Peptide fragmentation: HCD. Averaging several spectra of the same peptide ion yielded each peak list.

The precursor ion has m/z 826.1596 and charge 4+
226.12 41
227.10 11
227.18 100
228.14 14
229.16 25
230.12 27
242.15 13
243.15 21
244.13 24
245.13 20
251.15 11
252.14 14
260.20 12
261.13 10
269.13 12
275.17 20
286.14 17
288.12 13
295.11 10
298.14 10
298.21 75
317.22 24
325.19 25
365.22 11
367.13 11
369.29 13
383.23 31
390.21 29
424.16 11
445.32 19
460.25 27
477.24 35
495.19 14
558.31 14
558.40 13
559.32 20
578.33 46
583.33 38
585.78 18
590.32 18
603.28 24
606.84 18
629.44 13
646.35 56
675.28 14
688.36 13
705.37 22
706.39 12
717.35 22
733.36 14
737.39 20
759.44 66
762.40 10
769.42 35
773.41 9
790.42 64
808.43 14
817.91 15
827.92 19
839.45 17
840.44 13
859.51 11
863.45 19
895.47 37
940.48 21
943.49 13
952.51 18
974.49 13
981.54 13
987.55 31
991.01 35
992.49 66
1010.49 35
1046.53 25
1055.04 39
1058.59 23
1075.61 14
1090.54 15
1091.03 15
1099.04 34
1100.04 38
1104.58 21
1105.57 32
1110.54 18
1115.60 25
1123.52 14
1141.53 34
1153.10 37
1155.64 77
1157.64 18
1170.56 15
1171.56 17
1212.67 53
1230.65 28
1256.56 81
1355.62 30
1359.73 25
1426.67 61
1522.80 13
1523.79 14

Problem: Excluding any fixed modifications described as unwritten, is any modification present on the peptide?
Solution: No, nothing to report.

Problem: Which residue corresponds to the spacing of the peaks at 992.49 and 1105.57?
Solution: Here the gap is 113.08, a match for leucine or isoleucine (L/I) with its residue mass of 113.08.

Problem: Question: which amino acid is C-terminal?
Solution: K (lysine).

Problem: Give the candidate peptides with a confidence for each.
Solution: {"NKFPAFTGELPNGDQYYGFPAENDALKIGK": "98%"}

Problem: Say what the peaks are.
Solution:
* 226.12 = b2-NH3
* 243.15 = b2
* 269.13 = internal PNG
* 288.12 = internal TGE
* 298.14 = internal PAE
* 317.22 = y3
* 325.19 = internal LPN
* 390.21 = b3
* 445.32 = y4
* 558.31 = b5
* 558.40 = y5
* 578.33 = y11++
* 603.28 = internal PAFTGE
* 629.44 = y6
* 675.28 = internal PNGDQY
* 705.37 = b6
* 706.39 = b6 iso1
* 863.45 = b8
* 974.49 = b9-H2O
* 987.55 = y9
* 992.49 = b9
* 1058.59 = y10
* 1090.54 = y20-NH3++
* 1091.03 = y20-NH3++ iso1
* 1099.04 = y20++
* 1105.57 = b10
* 1155.64 = y11
* 1359.73 = y13
* 1522.80 = y14
* 1523.79 = y14 iso1

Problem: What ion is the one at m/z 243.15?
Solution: Peak at m/z 243.15, assigned b2: the first 2 residues (NK), charge 1+.

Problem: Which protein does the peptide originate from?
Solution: N-methyl-L-tryptophan oxidase (solA, P40874), residues 233 to 262.